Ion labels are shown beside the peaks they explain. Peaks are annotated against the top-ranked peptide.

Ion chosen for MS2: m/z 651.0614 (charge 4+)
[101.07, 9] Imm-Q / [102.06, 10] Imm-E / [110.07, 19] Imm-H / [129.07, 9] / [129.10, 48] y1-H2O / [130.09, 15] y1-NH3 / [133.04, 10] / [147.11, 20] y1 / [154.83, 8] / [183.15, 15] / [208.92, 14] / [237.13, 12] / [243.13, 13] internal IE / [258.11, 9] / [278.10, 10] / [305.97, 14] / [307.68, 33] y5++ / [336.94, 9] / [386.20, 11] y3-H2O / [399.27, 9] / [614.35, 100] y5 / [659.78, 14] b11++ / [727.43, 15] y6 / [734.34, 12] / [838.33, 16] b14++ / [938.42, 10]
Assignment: TPEEM[+15.9949]KHSQSM[+15.9949]IEDAQLPLEQK
Confidence: tentative
Neutral mass: 2600.216 Da

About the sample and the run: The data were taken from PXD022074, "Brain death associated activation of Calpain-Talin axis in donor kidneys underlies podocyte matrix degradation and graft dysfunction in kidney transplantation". In terms of species, the sample is from Homo sapiens. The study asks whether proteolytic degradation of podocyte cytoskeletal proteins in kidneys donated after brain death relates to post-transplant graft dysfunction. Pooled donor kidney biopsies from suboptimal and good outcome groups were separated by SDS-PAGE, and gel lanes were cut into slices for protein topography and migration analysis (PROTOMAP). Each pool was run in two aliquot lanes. Sample details: run type: fraction series; material: kidney cortex biopsy, pooled; fraction: gel slice 05. Enzyme used for proteolysis: trypsin. Acquired on Q Exactive HF.